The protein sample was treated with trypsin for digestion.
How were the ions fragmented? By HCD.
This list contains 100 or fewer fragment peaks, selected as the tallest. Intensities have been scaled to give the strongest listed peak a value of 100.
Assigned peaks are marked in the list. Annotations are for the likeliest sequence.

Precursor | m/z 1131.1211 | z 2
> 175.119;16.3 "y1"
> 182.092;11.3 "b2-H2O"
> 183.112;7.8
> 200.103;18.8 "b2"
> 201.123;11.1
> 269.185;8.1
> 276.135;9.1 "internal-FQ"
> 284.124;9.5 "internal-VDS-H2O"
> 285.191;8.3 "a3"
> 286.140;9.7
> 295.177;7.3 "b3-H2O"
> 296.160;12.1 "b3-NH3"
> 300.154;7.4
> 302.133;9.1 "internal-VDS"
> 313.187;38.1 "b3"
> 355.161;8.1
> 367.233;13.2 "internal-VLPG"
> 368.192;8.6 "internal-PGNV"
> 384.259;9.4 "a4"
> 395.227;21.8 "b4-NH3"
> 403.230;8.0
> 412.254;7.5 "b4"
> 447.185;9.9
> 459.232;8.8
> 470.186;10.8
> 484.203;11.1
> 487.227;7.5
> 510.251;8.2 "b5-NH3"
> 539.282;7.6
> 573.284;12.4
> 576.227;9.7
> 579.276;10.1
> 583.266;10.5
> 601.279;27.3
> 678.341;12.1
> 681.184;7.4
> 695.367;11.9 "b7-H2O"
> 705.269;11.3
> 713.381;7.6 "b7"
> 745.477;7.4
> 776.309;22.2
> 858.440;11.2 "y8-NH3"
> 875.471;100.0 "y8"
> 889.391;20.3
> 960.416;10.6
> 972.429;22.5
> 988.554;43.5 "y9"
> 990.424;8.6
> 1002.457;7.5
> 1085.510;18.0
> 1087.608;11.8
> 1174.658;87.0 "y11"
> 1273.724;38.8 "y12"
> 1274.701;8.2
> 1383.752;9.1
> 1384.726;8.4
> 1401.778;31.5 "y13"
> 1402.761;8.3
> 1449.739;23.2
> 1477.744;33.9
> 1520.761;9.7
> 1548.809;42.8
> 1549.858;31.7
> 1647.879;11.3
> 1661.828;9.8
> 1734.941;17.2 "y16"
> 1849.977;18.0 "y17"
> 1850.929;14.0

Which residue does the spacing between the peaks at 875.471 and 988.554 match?
Between the peaks lies a gap of 113.083, matching leucine or isoleucine (L/I), for which the residue mass is 113.084.

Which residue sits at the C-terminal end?
Arginine [R].

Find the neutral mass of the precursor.
Taking the proton mass 1.00728 off the m/z and then multiplying by 2 gives 2260.228 Da.

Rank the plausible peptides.
QALVDSVFQVSVLPGNVGYLR
Match confidence: almost certain
Alternatives: none

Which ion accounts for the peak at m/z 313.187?
m/z 313.187 is identified as b3, representing the first 3 residues (QAL), charge 1+.

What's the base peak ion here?
m/z 875.471 is identified as y8, representing the last 8 residues (PGNVGYLR), charge 1+.